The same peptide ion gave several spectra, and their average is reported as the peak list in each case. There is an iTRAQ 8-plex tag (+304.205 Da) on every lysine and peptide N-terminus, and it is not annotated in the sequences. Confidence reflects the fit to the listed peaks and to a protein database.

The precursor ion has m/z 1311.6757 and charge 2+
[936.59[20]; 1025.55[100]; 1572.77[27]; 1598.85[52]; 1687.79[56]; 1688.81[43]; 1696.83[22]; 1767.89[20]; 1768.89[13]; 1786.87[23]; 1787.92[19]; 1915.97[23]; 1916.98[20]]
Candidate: AFSNMAVGYNNVDVEAANK
Confidence: 90%
Matched intensity: 80%; Bonds covered: 7 of 18; Protein match: Glycerate dehydrogenase HPR, peroxisomal (HPR, Q9C9W5); Position in protein: 89-107; Species: Arabidopsis thaliana
Peaks accounted for: y13 1696.83, y14 1767.89, b7 1025.55, b12 1572.77, b13 1687.79, b14 1786.87, b15 1915.97, b13 iso1 1688.81, b14 iso1 1787.92, b15 iso1 1916.98

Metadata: The biological material was derived from Arabidopsis thaliana. Acquired with CID fragmentation. Fragments were measured at unit resolution, so match them within 0.5 m/z.